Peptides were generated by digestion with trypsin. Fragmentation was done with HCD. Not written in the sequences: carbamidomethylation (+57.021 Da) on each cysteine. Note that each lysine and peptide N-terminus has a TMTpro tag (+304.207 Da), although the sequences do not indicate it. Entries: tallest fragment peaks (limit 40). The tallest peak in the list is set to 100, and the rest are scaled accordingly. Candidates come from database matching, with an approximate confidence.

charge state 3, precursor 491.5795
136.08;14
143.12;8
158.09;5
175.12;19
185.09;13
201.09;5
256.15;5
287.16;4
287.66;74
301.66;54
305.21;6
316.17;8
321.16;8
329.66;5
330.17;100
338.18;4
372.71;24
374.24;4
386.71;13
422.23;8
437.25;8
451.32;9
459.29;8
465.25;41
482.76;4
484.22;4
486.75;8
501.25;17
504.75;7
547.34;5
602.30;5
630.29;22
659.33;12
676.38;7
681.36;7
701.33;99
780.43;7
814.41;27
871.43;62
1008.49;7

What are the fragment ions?
- y(1) +R, 175.12
- y(2) +Y, 338.18
- y(3) +Y, 501.25
- y(4) +E, 630.29
- y(5) +A, 701.33
- y(6) +I, 814.41
- y(7) +G, 871.43
- y(8) +H, 1008.49
- y(8)++, 504.75
- b(1) +C, 465.25
- b(2) +H, 602.30
- b(2)++, 301.66
- b(3) +G, 659.33
- b(3)++, 330.17
- b(4)++ +I, 386.71
- b(5)++ +A, 422.23
- b(6)++ +E, 486.75
- y(1)-NH3, 158.09
- y(2)-NH3, 321.16
- y(3)-NH3, 484.22
- a(1), 437.25
- int(AE), 201.09
- imm(Y), 136.08
- intact tag, 305.21

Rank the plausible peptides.
  CHGIAEYYR, firm

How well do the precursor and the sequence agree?
Against the calculated m/z of 491.5807, the error is -2.4 ppm.

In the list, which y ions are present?
y1, y2, y3, y4, y5, y6, y7 and y8.

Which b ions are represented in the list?
b1, b2, b3, b4, b5 and b6.

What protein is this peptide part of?
Mitochondrial nicotinamide adenine dinucleotide transporter SLC25A51 (Slc25a51, Q5HZI9), residues 167 to 175.